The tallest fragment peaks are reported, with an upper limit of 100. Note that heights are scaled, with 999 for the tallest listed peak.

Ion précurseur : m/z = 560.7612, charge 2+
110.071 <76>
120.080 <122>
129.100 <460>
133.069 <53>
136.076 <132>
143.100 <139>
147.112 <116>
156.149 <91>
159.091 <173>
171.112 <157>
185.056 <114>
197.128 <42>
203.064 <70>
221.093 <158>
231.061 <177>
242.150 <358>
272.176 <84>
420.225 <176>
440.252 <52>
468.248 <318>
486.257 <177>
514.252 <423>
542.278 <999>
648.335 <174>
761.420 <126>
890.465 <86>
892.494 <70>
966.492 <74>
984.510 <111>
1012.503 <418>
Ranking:
- DDELDISWK | 70%
- DDELEVSWK | 20%
Observed mass: 1119.508 Da
Matched peaks (first sequence): 231.061 b2, 420.225 y3, 648.335 y5, 159.091 immonium W, 761.420 y6, 147.112 y1, 890.465 y7, 203.064 a2

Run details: Enzymatic digestion was performed using trypsin.